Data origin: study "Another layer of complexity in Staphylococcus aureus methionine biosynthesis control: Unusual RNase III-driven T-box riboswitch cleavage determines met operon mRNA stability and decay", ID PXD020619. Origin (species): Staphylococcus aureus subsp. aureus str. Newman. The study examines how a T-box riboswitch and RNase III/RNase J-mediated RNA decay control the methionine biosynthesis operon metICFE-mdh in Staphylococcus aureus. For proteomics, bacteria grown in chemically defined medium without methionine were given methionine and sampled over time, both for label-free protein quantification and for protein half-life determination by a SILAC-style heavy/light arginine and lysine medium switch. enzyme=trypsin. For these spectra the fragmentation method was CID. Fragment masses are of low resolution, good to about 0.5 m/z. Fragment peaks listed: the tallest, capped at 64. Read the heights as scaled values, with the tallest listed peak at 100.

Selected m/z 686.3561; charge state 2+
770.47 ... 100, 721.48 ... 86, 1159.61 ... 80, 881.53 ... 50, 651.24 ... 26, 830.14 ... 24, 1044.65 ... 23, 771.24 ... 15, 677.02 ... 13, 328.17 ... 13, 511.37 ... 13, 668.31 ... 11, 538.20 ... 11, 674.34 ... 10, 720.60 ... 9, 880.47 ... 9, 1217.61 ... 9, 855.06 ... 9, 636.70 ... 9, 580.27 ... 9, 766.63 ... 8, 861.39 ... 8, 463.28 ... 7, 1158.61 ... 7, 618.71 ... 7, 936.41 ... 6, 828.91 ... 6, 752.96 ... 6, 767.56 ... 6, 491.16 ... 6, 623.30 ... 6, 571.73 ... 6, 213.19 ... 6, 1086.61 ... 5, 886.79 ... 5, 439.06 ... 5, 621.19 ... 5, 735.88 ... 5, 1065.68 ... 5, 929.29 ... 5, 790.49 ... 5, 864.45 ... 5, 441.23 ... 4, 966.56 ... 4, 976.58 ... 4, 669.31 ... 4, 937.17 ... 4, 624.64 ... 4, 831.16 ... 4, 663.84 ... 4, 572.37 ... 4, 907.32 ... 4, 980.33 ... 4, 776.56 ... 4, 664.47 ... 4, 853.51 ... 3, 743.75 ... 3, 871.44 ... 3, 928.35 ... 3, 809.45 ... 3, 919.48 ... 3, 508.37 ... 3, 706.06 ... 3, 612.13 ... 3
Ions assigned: y4 (511.37) | y6 +PI (721.48) | y7 +C[Carbamidomethyl] (881.53) | y7²⁺ (441.23) | y8 +Y (1044.65) | y9 +D (1159.61) | y9²⁺ (580.27) | y10²⁺ +I (636.70) | b2 +VI (213.19) | b3 +D (328.17) | b4 +Y (491.16) | b5 +C[Carbamidomethyl] (651.24) | b7 +PI (861.39) | b8 +D (976.58) | b10 +QI (1217.61) | y7-NH3 (864.45) | b9-H2O (1086.61) | a4 (463.28) | a5 (623.30)
Potential peptides:
1. VIDYC[Carbamidomethyl]PIDQIK[Label:13C(6)15N(2)] (99%)
Mass error: -1.4 ppm
Backbone bonds with an ion: 8 of 10
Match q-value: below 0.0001
Measured neutral mass: 1370.698 Da